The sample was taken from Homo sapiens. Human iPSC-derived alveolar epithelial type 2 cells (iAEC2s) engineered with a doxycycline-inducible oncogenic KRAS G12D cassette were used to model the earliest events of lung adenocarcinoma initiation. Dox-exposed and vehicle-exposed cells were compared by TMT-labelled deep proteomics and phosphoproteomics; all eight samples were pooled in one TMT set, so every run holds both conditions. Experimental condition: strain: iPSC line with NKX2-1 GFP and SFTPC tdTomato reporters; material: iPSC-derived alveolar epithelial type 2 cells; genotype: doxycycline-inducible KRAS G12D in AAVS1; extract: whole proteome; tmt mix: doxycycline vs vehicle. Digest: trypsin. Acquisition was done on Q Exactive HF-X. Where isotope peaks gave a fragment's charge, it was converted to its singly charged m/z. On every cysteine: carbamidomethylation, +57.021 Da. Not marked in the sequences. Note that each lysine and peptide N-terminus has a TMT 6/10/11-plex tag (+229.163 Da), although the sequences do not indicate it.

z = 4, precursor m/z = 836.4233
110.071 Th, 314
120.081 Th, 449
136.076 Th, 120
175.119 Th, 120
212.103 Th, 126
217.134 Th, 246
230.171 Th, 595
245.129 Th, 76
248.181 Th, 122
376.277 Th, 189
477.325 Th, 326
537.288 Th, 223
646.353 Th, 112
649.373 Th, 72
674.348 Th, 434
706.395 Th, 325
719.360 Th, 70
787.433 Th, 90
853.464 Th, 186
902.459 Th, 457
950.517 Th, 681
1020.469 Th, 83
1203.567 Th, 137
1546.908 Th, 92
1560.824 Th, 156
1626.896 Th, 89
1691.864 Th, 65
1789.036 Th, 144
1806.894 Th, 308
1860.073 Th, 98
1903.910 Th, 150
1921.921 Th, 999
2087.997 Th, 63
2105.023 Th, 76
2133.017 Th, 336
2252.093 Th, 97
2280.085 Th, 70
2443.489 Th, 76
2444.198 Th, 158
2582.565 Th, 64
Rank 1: GSYHLDWDKMDDPNFIPFGGDTK, 0.99
PTMs: only the fixed ones
Error: +0.2 ppm
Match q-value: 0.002
Protein: Transforming acidic coiled-coil-containing protein 3 (TACC3, Q9Y6A5)
Residues: 401-423
Organism: Homo sapiens
Matched peaks: immonium H = 110.071, immonium F = 120.081, immonium Y = 136.076, internal PN = 212.103, internal PF-CO = 217.134, whole tag = 230.171, internal PF = 245.129, y1 = 376.277, y2 = 477.325, b3 = 537.288, a4 = 646.353, y4 = 649.373, b4 = 674.348, y5 = 706.395, internal DKMD = 719.360, b5 = 787.433, y6 = 853.464, b6 = 902.459, y7 = 950.517, b8 = 1203.567, b9 = 1560.824, b10 = 1691.864, b11 = 1806.894, b12-H2O = 1903.910, b12 = 1921.921, a14 = 2105.023, b14 = 2133.017, a15 = 2252.093, b15 = 2280.085